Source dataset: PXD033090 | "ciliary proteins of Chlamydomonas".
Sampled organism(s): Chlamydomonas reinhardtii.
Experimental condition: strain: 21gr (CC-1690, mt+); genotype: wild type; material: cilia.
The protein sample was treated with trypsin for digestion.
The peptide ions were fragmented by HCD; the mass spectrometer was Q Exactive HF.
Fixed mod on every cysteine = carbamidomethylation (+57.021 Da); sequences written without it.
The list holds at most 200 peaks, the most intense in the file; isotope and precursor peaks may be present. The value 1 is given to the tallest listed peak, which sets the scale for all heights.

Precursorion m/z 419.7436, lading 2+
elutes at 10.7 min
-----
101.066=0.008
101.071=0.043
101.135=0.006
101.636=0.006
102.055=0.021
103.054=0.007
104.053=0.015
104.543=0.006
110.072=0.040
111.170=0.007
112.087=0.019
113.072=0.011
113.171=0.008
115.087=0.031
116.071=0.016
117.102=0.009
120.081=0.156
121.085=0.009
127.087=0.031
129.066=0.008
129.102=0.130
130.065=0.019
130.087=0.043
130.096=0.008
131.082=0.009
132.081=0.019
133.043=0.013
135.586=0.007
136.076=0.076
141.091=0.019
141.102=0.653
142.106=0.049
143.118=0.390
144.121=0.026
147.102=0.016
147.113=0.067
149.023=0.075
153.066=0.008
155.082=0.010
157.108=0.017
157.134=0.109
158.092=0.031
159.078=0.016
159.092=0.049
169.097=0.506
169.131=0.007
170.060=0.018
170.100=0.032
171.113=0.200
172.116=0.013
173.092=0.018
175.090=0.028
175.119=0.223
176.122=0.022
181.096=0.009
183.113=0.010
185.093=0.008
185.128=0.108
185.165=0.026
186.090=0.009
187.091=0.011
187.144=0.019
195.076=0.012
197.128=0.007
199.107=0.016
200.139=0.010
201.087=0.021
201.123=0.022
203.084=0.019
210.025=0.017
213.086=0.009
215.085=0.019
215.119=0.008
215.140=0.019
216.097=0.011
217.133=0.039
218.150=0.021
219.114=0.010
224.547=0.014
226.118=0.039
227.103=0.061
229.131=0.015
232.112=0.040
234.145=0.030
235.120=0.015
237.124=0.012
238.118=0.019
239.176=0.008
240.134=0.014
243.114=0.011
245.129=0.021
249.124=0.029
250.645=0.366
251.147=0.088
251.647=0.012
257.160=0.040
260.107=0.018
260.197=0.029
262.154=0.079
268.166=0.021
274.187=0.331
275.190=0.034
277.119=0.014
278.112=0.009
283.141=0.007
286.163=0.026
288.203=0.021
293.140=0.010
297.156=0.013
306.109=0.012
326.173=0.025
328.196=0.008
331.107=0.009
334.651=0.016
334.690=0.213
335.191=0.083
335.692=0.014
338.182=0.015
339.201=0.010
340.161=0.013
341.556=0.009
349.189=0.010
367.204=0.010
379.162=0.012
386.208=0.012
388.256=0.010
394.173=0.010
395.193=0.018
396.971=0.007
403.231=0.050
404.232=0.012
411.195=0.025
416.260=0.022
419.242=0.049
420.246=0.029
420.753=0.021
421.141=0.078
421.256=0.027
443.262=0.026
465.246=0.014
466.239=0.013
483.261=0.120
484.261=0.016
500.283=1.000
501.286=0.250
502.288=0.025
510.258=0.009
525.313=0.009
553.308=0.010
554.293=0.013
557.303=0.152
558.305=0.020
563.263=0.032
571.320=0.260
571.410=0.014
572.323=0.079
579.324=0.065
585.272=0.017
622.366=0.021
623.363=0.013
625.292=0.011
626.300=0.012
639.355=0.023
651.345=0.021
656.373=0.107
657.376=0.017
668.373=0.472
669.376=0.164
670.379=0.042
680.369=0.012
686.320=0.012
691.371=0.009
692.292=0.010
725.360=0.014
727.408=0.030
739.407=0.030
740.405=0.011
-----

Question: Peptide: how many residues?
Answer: Its length is 8 residues.

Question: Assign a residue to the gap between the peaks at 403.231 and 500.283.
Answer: Here the gap is 97.052, a match for proline (P) with its residue mass of 97.053.

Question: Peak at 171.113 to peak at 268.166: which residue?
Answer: It works out to 97.053, which fits proline (P) (residue mass 97.053).

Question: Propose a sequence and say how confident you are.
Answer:
* VAPAPEVR | 99%

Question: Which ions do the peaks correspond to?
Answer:
- 102.055: imm(E)
- 112.087: imm(R-17)
- 141.102: int AP-28
- 142.106: int AP-28 isotope
- 143.118: a2
- 144.121: a2 isotope
- 157.108: y1-18
- 158.092: y1-17
- 169.097: int AP
- 170.100: int AP isotope
- 171.113: b2
- 172.116: b2 isotope
- 175.119: y1
- 176.122: y1 isotope
- 199.107: int PE-28
- 227.103: int PE
- 240.134: int APA
- 250.645: y4^2+
- 251.147: y4^2+ isotope
- 251.647: y4^2+ 2nd isotope
- 257.160: y2-17
- 268.166: b3
- 274.187: y2
- 275.190: y2 isotope
- 286.163: y5^2+
- 326.173: y6-17^2+
- 334.690: y6^2+
- 335.191: y6^2+ isotope
- 335.692: y6^2+ 2nd isotope
- 339.201: b4
- 386.208: y3-17
- 395.193: int PAPE
- 403.231: y3
- 404.232: y3 isotope
- 483.261: y4-17
- 484.261: y4-17 isotope
- 500.283: y4
- 501.286: y4 isotope
- 502.288: y4 2nd isotope
- 553.308: y5-18
- 554.293: y5-17
- 571.320: y5
- 572.323: y5 isotope
- 651.345: y6-17
- 668.373: y6
- 669.376: y6 isotope
- 670.379: y6 2nd isotope
- 739.407: y7
- 740.405: y7 isotope

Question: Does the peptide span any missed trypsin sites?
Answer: There are none.

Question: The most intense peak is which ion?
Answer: The ion observed at m/z 500.283 is y4. It represents the last 4 residues (PEVR), charge 1+.

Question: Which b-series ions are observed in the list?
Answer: b2, b3 and b4.